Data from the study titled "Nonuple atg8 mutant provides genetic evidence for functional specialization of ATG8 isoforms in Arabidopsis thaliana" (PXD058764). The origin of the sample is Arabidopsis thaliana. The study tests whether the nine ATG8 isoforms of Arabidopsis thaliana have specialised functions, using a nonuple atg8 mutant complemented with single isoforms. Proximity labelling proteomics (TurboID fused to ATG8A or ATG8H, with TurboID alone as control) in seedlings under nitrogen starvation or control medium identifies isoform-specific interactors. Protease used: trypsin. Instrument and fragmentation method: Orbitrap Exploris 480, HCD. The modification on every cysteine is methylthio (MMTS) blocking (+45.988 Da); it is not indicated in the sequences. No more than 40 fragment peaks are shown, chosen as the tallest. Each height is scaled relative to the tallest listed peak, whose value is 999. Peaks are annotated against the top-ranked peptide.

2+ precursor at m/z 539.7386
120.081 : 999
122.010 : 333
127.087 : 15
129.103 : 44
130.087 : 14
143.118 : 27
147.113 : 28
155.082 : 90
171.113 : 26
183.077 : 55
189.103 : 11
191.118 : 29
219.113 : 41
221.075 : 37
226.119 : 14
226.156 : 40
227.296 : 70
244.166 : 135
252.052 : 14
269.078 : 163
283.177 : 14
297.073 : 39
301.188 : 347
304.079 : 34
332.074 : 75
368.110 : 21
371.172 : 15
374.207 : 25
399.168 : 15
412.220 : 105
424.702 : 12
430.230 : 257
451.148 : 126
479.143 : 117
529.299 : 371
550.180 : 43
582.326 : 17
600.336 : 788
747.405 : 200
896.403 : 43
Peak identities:
120.081,F immonium
129.103,y1-H2O
130.087,y1-NH3
143.118,int(AV-CO)
147.113,y1
155.082,a2
171.113,int(AV)
183.077,b2
191.118,int(FA-CO)
219.113,int(FA)
226.156,y2-H2O
244.166,y2
269.078,int(CF-CO)
283.177,y3-H2O
297.073,int(CF)
301.188,y3
304.079,a3
332.074,b3
368.110,int(ACF)
374.207,y7^2
412.220,y4-H2O
430.230,y4
451.148,a4
479.143,b4
529.299,y5
550.180,b5
582.326,y6-H2O
600.336,y6
747.405,y7
896.403,y8
Assignment: [Glu->pyro-Glu]-EACFAVEGPK
Certainty: moderate, 75%
Lower-ranked matches: another sequence or form (very weak, 25%)
Precursor neutral mass: 1077.463 Da